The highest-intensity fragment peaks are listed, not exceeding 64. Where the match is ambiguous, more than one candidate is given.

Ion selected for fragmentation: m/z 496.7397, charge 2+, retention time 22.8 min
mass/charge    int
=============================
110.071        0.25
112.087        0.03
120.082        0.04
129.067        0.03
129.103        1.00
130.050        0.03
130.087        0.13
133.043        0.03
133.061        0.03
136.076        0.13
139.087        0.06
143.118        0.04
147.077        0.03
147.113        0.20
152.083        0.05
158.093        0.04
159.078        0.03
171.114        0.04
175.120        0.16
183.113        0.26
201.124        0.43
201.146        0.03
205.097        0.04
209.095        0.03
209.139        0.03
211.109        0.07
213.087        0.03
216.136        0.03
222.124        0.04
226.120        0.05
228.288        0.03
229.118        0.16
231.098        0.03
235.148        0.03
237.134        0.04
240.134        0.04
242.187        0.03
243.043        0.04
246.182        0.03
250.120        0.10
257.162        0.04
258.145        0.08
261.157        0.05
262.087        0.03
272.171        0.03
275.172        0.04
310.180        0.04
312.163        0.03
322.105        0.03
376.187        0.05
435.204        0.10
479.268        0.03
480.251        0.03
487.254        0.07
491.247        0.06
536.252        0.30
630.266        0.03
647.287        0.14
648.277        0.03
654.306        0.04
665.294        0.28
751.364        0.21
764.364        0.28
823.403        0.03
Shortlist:
#1 EVVETC[+57.0215]QK (0.99)
Calculated mass: 991.4644 Da
Matched intensity: 56%
Bonds covered: 6 of 7
Precursor neutral mass: 991.465 Da
Stretches of unproven order: E1-V2
Ion assignments: [(147.113, "y1 +K"), (275.172, "y2 +Q"), (435.204, "y3 +C[+57.0215]"), (536.252, "y4 +T"), (665.294, "y5 +E"), (764.364, "y6 +V"), (229.118, "b2 +EV"), (129.103, "y1-H2O"), (130.087, "y1-NH3"), (257.162, "y2-H2O"), (258.145, "y2-NH3"), (647.287, "y5-H2O"), (211.109, "b2-H2O"), (310.180, "b3-H2O"), (201.124, "a2"), (133.043, "imm. C(cam)")]

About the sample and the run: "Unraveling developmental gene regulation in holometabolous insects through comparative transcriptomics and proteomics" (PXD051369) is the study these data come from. The sample material stems from Bombyx mori. The sample: material: whole animal; time: pupa, day 3 post-pupation; stage: pupa. For digestion, trypsin was used. MS instrument: Orbitrap Exploris 480 | fragmentation: HCD.